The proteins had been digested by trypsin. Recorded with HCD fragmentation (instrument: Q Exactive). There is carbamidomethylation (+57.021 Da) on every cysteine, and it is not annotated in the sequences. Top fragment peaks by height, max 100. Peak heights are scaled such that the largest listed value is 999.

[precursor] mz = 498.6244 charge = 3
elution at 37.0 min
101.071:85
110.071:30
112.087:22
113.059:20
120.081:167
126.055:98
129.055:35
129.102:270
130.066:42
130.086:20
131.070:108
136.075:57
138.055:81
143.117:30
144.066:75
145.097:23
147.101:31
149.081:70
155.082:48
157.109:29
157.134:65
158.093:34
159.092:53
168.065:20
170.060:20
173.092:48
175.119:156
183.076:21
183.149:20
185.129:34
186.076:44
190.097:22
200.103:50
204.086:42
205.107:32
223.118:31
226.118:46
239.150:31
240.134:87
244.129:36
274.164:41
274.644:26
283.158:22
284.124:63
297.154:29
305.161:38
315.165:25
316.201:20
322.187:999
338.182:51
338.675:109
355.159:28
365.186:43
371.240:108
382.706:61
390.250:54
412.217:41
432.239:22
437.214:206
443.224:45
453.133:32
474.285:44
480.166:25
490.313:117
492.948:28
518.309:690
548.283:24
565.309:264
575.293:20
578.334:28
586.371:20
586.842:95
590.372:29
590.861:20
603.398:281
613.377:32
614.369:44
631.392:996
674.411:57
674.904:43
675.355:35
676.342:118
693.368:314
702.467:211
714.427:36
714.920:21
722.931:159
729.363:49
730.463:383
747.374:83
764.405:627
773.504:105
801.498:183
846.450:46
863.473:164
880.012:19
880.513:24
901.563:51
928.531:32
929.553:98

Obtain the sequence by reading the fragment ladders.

A precursor at m/z 498.6244 with charge 3+ means a neutral mass of 1492.851 Da.

Series: y; read from: C-terminus; start: water plus a proton (19.018):
y1 175.119: +156.101 = R
y2 322.187: +147.068 = F
y3 437.214: +115.027 = D
y4 565.309: +128.095 = K
y5 693.368: +128.059 = Q
y6 764.405: +71.037 = A
y7 863.473: +99.068 = V
Mass difference, last y ion to MH+: 630.39 = an unread stretch

b ladder (N-terminus first), start = proton (1.007):
b? 371.240: +370.233 = an unread stretch
b? 518.309: +147.069 = F
b? 631.392: +113.083 = L/I
b? 730.463: +99.071 = V
b? 801.498: +71.035 = A
b? 929.553: +128.055 = Q

That gives [gap 370.233]FLVAQKDFR; these steps do not settle the rest. Each L may be isoleucine.

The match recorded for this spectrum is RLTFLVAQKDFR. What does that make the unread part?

Gap 370.233 -> RLT (370.233)
Total: 1492.851 Da calculated, 1492.851 Da from the precursor.

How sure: 0.99
Peak annotations: 175.119 is y1 +R | 322.187 is y2 +F | 437.214 is y3 +D | 565.309 is y4 +K | 283.158 is y4(2+) | 693.368 is y5 +Q | 764.405 is y6 +A | 382.706 is y6(2+) | 863.473 is y7 +V | 432.239 is y7(2+) | 371.240 is b3 +RLT | 518.309 is b4 +F | 631.392 is b5 +L | 316.201 is b5(2+) | 730.463 is b6 +V | 801.498 is b7 +A | 929.553 is b8 +Q | 586.842 is b10(2+) +KD | 157.109 is y1-18 | 158.093 is y1-17 | 305.161 is y2-17 | 548.283 is y4-17 | 274.644 is y4-17(2+) | 675.355 is y5-18 | 676.342 is y5-17 | 338.182 is y5-18(2+) | 338.675 is y5-17(2+) | 747.374 is y6-17 | 846.450 is y7-17 | 613.377 is b5-18 | 614.369 is b5-17 | 578.334 is b10-17(2+) | 490.313 is a4 | 603.398 is a5 | 702.467 is a6 | 773.504 is a7 | 901.563 is a8 | 492.948 is p-17(3+) | 200.103 is internal AQ | 244.129 is internal KD | 443.224 is internal AQKD | 101.071 is imm Q | 112.087 is imm R-17 | 120.081 is imm F